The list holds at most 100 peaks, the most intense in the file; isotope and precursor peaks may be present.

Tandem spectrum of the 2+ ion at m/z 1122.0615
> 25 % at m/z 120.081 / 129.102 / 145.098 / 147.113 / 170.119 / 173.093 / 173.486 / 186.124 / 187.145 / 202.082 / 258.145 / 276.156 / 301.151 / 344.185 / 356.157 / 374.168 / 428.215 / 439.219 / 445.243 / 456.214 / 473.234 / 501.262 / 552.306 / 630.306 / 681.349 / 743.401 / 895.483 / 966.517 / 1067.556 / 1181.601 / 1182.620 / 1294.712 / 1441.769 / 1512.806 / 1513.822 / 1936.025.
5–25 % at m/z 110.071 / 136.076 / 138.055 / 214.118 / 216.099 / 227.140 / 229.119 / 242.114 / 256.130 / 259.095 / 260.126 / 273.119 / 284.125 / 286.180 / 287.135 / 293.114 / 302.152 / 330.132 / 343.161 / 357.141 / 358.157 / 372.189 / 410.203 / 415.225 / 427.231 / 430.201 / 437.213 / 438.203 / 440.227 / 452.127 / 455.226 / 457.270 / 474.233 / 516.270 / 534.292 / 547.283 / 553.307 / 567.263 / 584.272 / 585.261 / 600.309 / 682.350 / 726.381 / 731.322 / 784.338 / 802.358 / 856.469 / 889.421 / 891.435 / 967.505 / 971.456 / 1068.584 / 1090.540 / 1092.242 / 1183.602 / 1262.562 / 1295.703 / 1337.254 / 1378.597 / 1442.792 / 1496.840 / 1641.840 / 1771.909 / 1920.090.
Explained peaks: y1 (147.113), y2 (276.156), y3 (439.219), y4 (552.306), y5 (681.349), y6 (895.483), y7 (966.517), y8 (1067.556), y9 (1181.601), y10 (1294.712), y11 (1441.769), y12 (1512.806), y13 (1641.840), b2 (173.093), b3 (260.126), b4 (374.168), b5 (473.234), b7 (731.322), b8 (802.358), y1-H2O (129.102), y2-H2O (258.145), y4-H2O (534.292), b3-H2O (242.114), b4-H2O (356.157), b4-NH3 (357.141), b5-H2O (455.226), b5-NH3 (456.214), b6-H2O (584.272), b6-NH3 (585.261), b8-H2O (784.338), a2 (145.098), a5 (445.243), int NV-CO (186.124), int SN (202.082), int NV (214.118), int NT (216.099), int VE (229.119), int EE (259.095), int ASN (273.119), int NTA (287.135), int YE (293.114), int SNV (301.151), int EEA (330.132), int NVE (343.161), int K[hydroxyisobutyryl]E (344.185), int ASNV (372.189), int K[hydroxyisobutyryl]EI (457.270), int TAK[hydroxyisobutyryl]E (516.270), imm. F (120.081), imm. Y (136.076), int SNV 13C (302.152), b5 13C (474.233), y4 13C (553.307), y5 13C (682.350), y12 13C (1513.822)
Putative peptide: TASNVEEAFINTAK[hydroxyisobutyryl]EIYEK, 0.90
Modified residues: hydroxyisobutyrylation on K14
Elemental formula: C99H155N23O36
Calculated mass: 2242.1005 Da
Mass error: +3.5 ppm
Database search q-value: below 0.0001
From protein: Ras-related protein Rab-2A (Rab2a, P53994)
Position in protein: 152-170
Precursor neutral mass: 2242.108 Da

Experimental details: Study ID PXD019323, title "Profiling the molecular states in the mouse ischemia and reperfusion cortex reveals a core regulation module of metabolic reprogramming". Taxon: Mus musculus. The proteins had been digested by trypsin. The spectra come from Q Exactive Plus, and fragmentation was by HCD.